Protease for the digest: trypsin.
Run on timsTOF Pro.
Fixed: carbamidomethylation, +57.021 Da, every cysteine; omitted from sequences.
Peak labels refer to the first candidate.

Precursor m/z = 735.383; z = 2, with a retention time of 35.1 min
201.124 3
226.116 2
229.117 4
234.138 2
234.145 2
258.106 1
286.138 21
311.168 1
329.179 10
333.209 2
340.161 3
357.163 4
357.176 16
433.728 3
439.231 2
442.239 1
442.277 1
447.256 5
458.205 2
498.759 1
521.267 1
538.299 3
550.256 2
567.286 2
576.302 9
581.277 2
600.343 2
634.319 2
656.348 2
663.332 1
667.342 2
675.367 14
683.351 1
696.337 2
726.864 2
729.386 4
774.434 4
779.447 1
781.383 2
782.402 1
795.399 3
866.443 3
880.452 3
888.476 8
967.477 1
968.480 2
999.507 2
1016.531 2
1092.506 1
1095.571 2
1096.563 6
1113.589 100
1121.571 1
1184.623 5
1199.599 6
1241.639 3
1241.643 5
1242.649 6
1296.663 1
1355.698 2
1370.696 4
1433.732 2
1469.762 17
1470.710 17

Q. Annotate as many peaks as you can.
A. 234.15 = y2, 333.21 = y3, 447.26 = y4, 576.30 = y5, 675.37 = y6, 774.43 = y7, 888.48 = y8, 1016.53 = y9, 1113.59 = y10, 1184.62 = y11, 1241.64 = y12, 1370.70 = y13, 229.12 = b2, 286.14 = b3, 357.18 = b4, 696.34 = b7, 795.40 = b8, 999.51 = y9-NH3, 1095.57 = y10-H2O, 1096.56 = y10-NH3, 201.12 = a2, 329.18 = a4, 726.86 = prec-NH3(2+), 1469.76 = prec, 226.12 = int. PQ, 258.11 = int. EGA, 340.16 = int. PQN, 439.23 = int. PQNV, 538.30 = int. PQNVV, 667.34 = int. PQNVVE, 1242.65 = y12 13C

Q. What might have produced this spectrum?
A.
1. VEGAPQNVVENVSK: 0.99

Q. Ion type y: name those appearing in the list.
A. y2, y3, y4, y5, y6, y7, y8, y9, y10, y11, y12 and y13.

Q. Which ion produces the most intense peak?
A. At m/z 1113.589 the ion is y10, which denotes the last 10 residues (PQNVVENVSK), charge 1+.

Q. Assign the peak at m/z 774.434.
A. Assignment for m/z 774.434: y7, i.e. the last 7 residues (VVENVSK), charge 1+.

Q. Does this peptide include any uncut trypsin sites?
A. Missed sites: 0.